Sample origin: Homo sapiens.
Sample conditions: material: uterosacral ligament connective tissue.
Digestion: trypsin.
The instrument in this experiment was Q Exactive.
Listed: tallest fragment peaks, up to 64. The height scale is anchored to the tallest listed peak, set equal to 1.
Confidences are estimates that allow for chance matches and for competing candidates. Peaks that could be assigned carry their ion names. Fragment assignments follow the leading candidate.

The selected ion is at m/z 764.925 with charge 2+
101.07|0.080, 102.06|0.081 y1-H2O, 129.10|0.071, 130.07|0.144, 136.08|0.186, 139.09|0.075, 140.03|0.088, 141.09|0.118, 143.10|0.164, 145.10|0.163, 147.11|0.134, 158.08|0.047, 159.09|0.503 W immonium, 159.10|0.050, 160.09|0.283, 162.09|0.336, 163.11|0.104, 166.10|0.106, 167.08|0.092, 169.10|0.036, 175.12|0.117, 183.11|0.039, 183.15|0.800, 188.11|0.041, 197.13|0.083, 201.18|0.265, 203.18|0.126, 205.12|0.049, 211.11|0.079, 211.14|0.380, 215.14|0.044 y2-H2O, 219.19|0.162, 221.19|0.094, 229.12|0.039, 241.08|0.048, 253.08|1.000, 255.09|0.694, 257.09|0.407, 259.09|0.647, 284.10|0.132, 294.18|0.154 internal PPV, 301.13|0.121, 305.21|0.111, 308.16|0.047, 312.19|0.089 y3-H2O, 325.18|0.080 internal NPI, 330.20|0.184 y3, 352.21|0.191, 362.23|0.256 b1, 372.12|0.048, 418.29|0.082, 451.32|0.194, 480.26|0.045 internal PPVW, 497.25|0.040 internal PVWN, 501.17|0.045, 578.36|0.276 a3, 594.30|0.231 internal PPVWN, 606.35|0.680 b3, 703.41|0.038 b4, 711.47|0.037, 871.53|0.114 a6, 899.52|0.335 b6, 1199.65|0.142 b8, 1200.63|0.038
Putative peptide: [iTRAQ8plex]-GPFPPVWNPIT
Estimated probability: 98%
Calculated monoisotopic mass: 1527.8393 Da; Share of listed intensity explained: 28%; Backbone bonds with an ion: 5 of 10; Measured neutral mass: 1527.835 Da; Residues the ladder does not order: P2-F3, P5-V6, W7-N8, P9-T11